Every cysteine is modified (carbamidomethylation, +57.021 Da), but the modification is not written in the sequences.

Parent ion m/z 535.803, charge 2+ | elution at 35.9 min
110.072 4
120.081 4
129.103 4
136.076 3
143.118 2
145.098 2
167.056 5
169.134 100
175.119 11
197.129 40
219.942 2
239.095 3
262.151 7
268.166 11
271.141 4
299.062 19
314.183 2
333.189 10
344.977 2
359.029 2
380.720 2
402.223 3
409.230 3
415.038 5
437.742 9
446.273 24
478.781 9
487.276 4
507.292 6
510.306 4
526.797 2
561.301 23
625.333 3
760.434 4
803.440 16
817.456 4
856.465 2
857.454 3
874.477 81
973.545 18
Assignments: 175.119 -> y1, 262.151 -> y2, 333.189 -> y3, 446.273 -> y4, 561.301 -> y5, 803.440 -> y6, 402.223 -> y6^2+, 874.477 -> y7, 437.742 -> y7^2+, 973.545 -> y8, 487.276 -> y8^2+, 197.129 -> b2, 268.166 -> b3, 510.306 -> b4, 625.333 -> b5, 856.465 -> y7-H2O, 857.454 -> y7-NH3, 169.134 -> a2, 526.797 -> parent-H2O^2+, 314.183 -> int. AK[GG]
Proposed peptide: PVAK[GG]DLASR, firm
Modifications: a diglycine remnant of ubiquitin on K4
Formula: C45H79N15O15
Calculated monoisotopic mass: 1069.5880 Da
Bonds covered: 8 of 8
Protein match: Succinate dehydrogenase [ubiquinone] flavoprotein subunit, mitochondrial (SDHA, P31040)
Precursor neutral mass: 1069.591 Da
Termini: one end was not made by the enzyme

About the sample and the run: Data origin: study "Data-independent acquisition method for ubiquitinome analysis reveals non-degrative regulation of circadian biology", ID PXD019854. The sample under study is from Homo sapiens. The digesting enzyme was trypsin. The peptide ions were fragmented by HCD; the mass spectrometer was Q Exactive.